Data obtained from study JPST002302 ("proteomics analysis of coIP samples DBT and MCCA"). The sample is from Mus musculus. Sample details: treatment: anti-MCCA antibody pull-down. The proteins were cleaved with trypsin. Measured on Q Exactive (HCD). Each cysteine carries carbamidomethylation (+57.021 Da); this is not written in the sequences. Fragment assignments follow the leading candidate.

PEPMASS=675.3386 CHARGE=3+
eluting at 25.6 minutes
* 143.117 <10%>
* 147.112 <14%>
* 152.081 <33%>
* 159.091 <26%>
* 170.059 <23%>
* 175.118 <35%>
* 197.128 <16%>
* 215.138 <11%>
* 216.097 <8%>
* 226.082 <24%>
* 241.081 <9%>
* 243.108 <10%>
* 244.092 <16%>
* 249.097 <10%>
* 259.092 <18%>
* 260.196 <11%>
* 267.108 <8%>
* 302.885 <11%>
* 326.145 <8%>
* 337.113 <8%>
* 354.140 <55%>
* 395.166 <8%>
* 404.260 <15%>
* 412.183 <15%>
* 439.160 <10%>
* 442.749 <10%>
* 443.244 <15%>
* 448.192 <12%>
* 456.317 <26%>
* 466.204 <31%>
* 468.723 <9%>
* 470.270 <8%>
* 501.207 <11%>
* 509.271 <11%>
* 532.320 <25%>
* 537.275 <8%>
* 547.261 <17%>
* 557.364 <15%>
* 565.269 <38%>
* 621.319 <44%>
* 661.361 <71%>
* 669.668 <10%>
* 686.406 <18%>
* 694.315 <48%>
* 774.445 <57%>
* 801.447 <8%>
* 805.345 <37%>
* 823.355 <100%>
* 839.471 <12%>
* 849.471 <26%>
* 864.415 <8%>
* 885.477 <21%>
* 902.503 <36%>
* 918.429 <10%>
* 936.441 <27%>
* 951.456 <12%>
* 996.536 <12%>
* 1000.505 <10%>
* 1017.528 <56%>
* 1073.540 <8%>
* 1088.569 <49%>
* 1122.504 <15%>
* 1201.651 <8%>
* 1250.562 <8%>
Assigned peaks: y(1) = 175.118, y(3) = 404.260, y(4) = 532.320, y(5) = 661.361, y(6) = 774.445, y(7) = 902.503, y(8) = 1017.528, y(8)++ = 509.271, y(9) = 1088.569, y(10) = 1201.651, b(2) = 267.108, b(3) = 395.166, b(4) = 466.204, b(5) = 565.269, b(6) = 694.315, b(7) = 823.355, b(7)++ = 412.183, b(8) = 936.441, b(8)++ = 468.723, b(10) = 1122.504, b(11) = 1250.562, y(7)-NH3 = 885.477, y(7)-H2O++ = 442.749, y(7)-NH3++ = 443.244, y(8)-NH3 = 1000.505, b(2)-H2O = 249.097, b(4)-H2O = 448.192, b(5)-H2O = 547.261, b(7)-H2O = 805.345, b(8)-H2O = 918.429, a(1) = 152.081, a(5) = 537.275, prec-NH3+++ = 669.668, int SQ = 216.097, int EE-H2O = 241.081, int DQ = 244.092, int EE = 259.092
Leading candidate: [+42.0106]-HSQAVEELADQLEQTKR
Match confidence: 70%
Measured neutral mass: 2022.994 Da